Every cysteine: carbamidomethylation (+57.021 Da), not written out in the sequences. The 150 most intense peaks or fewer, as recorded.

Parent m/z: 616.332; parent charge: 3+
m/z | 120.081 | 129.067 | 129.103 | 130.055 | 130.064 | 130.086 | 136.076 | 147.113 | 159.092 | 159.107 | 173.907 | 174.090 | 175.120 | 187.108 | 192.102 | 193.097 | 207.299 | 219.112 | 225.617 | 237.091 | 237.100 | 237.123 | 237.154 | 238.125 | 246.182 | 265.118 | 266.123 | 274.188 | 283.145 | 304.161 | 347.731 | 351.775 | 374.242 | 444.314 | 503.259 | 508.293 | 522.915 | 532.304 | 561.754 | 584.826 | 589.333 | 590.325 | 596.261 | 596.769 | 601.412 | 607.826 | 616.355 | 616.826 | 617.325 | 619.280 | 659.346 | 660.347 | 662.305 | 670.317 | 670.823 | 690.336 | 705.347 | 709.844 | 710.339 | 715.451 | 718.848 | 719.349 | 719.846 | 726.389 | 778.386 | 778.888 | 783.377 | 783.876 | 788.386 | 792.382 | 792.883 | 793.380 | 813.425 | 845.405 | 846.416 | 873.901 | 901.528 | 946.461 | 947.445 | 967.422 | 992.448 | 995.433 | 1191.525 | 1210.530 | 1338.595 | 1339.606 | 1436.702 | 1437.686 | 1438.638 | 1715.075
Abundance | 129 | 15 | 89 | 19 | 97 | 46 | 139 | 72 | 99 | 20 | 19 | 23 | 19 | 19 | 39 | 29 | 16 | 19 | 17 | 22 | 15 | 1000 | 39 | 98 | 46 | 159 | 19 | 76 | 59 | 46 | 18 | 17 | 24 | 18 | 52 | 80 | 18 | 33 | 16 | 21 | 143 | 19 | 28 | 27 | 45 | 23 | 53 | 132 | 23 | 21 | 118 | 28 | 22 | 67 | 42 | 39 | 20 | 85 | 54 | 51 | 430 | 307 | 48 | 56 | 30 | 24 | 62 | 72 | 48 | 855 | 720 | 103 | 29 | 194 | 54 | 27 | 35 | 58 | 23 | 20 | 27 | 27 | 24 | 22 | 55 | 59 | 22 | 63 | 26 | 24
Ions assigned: 845.41: y8, 120.08: immonium F, 659.35: y6, 159.09: immonium W, 274.19: y2, 946.46: y9, 846.42: y8 M+1, 503.26: y4, 715.45: b6, 788.39: y7, 601.41: b5, 901.53: b7, 778.39: b14-H2O++, 660.35: y6 M+1, 778.89: b14-H2O++ M+1, 175.12: y1
Best candidate: KFVLINWTGEGVNDVR (0.99)
Mods: none
Intensity explained: 14%
Protein: Drebrin-like protein (DBNL, Q9UJU6)
Taxon: Homo sapiens
Residues the ladder does not order: K1-I5, G11-V12, N13-D14

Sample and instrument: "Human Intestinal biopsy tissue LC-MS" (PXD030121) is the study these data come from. organism=Homo sapiens. Biopsy ground in liquid nitrogen, TCA/acetone precipitation, urea solubilisation, reduction/alkylation, trypsin digestion; EASY-nLC 1200 nanoflow LC, Orbitrap Exploris 480, label-free. Conditions of this sample: material: colon biopsy tissue; clinical group: severe ulcerative colitis; treatment: none (no infliximab history). Cleavage enzyme: trypsin. Tandem mass spectra were obtained on Orbitrap Exploris 480 by means of HCD fragmentation.